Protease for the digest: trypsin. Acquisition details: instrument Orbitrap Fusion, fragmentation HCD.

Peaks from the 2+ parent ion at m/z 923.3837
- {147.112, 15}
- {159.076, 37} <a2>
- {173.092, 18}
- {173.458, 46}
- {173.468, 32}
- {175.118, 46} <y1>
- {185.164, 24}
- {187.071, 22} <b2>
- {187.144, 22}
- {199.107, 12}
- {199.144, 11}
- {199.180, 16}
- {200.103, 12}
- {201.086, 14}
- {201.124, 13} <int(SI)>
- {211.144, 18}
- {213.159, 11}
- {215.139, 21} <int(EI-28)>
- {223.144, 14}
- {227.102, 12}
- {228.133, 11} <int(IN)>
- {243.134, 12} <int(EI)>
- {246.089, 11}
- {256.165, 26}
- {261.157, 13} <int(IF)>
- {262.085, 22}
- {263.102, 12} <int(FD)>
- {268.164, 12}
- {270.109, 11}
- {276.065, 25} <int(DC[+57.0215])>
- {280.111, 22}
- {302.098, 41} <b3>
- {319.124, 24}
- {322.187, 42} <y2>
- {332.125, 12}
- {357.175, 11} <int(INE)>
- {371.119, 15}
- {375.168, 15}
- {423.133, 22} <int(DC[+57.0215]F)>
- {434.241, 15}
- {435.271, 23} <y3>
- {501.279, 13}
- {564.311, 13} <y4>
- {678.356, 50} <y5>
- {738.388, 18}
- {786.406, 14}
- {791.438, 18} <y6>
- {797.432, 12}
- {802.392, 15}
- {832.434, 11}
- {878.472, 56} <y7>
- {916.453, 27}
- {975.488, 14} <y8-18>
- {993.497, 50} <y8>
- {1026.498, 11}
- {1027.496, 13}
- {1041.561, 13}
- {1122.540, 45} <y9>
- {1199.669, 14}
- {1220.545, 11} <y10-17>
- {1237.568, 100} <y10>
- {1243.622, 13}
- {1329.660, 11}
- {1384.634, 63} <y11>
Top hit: DADC[+57.0215]FDEDSINEIFR
Probability correct: 0.99
Competing matches: nothing close
Formula: C77H112N20O31S
Monoisotopic mass: 1844.7523 Da
Share of listed intensity explained: 54%
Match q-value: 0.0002
Precursor neutral mass: 1844.753 Da